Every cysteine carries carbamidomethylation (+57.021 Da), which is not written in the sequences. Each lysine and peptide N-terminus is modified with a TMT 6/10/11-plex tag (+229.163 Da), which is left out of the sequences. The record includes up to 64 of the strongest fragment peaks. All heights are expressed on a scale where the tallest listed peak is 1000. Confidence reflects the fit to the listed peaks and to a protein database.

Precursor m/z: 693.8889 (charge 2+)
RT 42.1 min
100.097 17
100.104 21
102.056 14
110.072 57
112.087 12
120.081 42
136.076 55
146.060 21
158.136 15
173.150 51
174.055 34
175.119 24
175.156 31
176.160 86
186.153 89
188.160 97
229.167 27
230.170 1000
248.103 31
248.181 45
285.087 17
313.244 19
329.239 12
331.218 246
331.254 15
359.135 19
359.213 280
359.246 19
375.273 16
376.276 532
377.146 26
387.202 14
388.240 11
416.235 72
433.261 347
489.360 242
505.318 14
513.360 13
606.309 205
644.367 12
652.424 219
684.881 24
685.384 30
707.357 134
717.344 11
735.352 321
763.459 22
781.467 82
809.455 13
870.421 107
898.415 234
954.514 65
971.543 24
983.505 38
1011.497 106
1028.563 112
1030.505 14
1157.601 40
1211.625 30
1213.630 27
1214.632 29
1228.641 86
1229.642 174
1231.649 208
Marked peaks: 376.276 y1 +K; 489.360 y2 +L; 652.424 y3 +Y; 781.467 y4 +E; 971.543 y5 +W[Trp->Kynurenin]; 1028.563 y6 +G; 359.213 b1 +E; 416.235 b2 +G; 606.309 b3 +W[Trp->Kynurenin]; 735.352 b4 +E; 898.415 b5 +Y; 1011.497 b6 +L; 359.246 y1-NH3; 763.459 y4-H2O; 954.514 y5-NH3; 717.344 b4-H2O; 331.218 a1; 388.240 a2; 707.357 a4; 870.421 a5; 983.505 a6; 684.881 p-H2O++; 248.103 internal GW[Trp->Kynurenin]; 359.135 internal GW[Trp->Kynurenin]E-H2O; 377.146 internal GW[Trp->Kynurenin]E; 102.056 imm(E); 136.076 imm(Y); 230.170 whole tag; 685.384 p-H2O++ M+1
Possible sequences:
1. EGW[Trp->Kynurenin]EYLK, high
Mods: oxidation to kynurenine on W3 | Formula: C59[13C]8H101N11[15N]2O18 | Error: +2.6 ppm | Intensity explained: 71% | Cleavages seen: 6 of 6 | Source protein: MICOS complex subunit MIC13 (Micos13, Q8R404) | Position in protein: 109-115 | Precursor neutral mass: 1385.763 Da

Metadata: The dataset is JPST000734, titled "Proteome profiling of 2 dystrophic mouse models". Organism(s): Mus musculus. Sample details: strain: C57BL/6 background; material: tibialis anterior muscle; health: mixed: healthy and Duchenne muscular dystrophy models; time: 80 weeks of age; multiplexed genotypes: wild type, mdx, mdx52 (3 mice each); fraction: IEF fraction 48. Enzyme used for proteolysis: trypsin. Run on Q Exactive, fragmented with HCD.